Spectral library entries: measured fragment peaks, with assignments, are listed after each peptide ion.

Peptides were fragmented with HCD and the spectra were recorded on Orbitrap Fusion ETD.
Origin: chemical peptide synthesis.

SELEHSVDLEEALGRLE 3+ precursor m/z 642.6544
102.05 20 imm. E
110.07 7 imm. H
120.08 15
129.10 7
136.08 7
147.11 6
148.06 3 y_1
157.13 3 internal-AL-CO
178.20 2
178.22 8
185.13 3 internal-AL
189.09 3 a_2
199.18 3
201.12 3 internal-DL-CO
215.14 3
217.08 10 b_2
229.12 3 internal-DL
241.08 3 internal-EE-H2O
243.13 8 y_2-H2O
259.09 4 internal-EE
261.14 3 y_2
294.18 7 y_5(2+)
299.17 3
330.17 3 b_3
341.22 3
417.25 2 y_3
449.20 7 b_8(2+)
454.30 3
474.27 100 y_4
474.34 3
491.74 3
507.77 3
511.33 2
556.27 4
556.77 6
558.27 3
561.26 3 b_10-H2O(2+)
563.32 3
570.26 9 b_10(2+)
587.35 62 y_5
596.26 7 b_5
625.30 3
633.83 3
634.79 9 b_11(2+)
658.39 49 y_6
681.32 3
683.31 3 b_6
759.45 3
764.36 7 b_7-H2O
769.42 6 y_7-H2O
782.36 3 b_7
787.43 39 y_7
833.39 3
833.91 4
836.41 4
897.39 41 b_8
916.48 10 y_8
923.45 3
982.49 3 a_9
1010.48 24 b_9
1139.53 21 b_10
1268.58 6 b_11
1269.55 3
1339.59 6 b_12
Conf.: 0.99

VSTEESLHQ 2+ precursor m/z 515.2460
101.07 9 imm. Q
102.05 10 imm. E
110.07 44 imm. H
120.08 30
129.10 38
130.09 9
136.08 22
141.10 25
143.12 20
147.08 12 y_1
147.11 39
155.08 20
156.08 20
159.08 7
159.11 47 a_2
161.09 6
169.10 28 b_2-H2O
173.13 6 internal-SL-CO
175.12 8
178.21 11
187.07 6
187.11 48 b_2
201.12 7 internal-SL
203.10 10 internal-TE-CO
213.09 12 internal-TE-H2O
227.10 9
231.10 21 internal-TE
233.13 10
270.14 11 b_3-H2O
284.13 52 y_2
397.22 6 y_3
401.18 48
413.19 46 y_7-H2O(2+)
422.20 22 y_7(2+)
436.70 12
447.70 40
458.73 7
467.23 8 y_4-NH3
474.89 8
484.25 44 y_4
498.25 22
505.74 11
506.24 23 prec-H2O(2+)
506.75 8
522.25 7
535.78 8
613.29 70 y_5
664.32 6
697.32 8
711.83 10
724.31 7 y_6-H2O
742.33 56 y_6
746.40 7
784.36 8
790.38 9
801.36 20
825.38 8 y_7-H2O
843.38 100 y_7
861.44 23
894.39 9
916.47 9
930.41 94 y_8
931.44 35
932.47 24
Conf.: 0.99

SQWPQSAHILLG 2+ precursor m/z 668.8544
105.07 14
110.07 10 imm. H
120.08 17
129.10 6
136.08 7
147.11 5
147.41 4
159.08 2 internal-SA
159.09 44 imm. W
173.13 2
178.22 6
181.06 13
183.15 5
187.11 4
188.10 3 a_2
189.12 11 y_2
197.13 2
199.07 6 b_2-NH3
199.18 4 internal-IL-CO
211.14 5
216.10 100 b_2
226.12 2 internal-PQ
227.18 6 internal-IL
242.15 2
251.15 2 internal-HI
267.15 6
295.14 5
317.67 2
352.17 2
357.15 4
374.21 6
402.18 17 b_3
409.21 2 internal-SAHI
410.71 7
458.74 2
467.25 10
468.27 7 y_9(2+)
481.21 7
493.25 5
521.25 15 internal-PQSAH
523.79 3
551.33 2
552.35 7 y_5
561.31 9 y_10(2+)
606.34 6
634.33 33 internal-PQSAHI
707.33 7
710.42 6 y_7
719.42 4
724.35 3
747.41 27
820.40 9
821.43 5
838.47 2 y_8
860.50 25
910.47 2
917.52 2 y_9-H2O
922.41 3 b_8
933.49 9
935.53 65 y_9
1035.51 5 b_9
1046.57 5
1121.61 22 y_10
1148.59 7 b_10
Conf.: 0.99

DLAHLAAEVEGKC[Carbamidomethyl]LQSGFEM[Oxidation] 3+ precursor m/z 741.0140
102.05 13 imm. E
110.07 24 imm. H
120.08 57 imm. F
129.10 19
132.08 11
136.08 24
147.11 16
147.41 7
147.42 6
159.09 22
166.05 67 y_1
178.21 11
183.15 17
199.18 42
200.14 7
201.12 17 a_2
204.13 6
211.14 11
213.09 30
226.08 6
227.17 48
228.13 14
229.12 12 b_2
243.11 21
247.14 14
251.15 6
259.07 12
277.09 63 y_2-H2O
295.10 22 y_2
296.20 64
314.21 40
329.15 67
334.18 28
341.22 18
367.27 19
385.28 15
395.26 100
413.28 33
428.22 13
429.25 12
437.21 29 b_4
447.26 31
515.25 17
532.35 12
542.33 19
550.30 27 b_5
560.35 22
586.21 10 y_5
621.34 24 b_6
692.37 20 b_7
723.36 6
821.41 42 b_8
847.95 6
920.48 31 b_9
933.50 11
939.44 13
989.52 12
990.04 12
1049.52 18 b_10
1068.49 18
1106.54 12 b_11
1123.57 15
1254.57 20
1260.66 16
Conf.: 0.99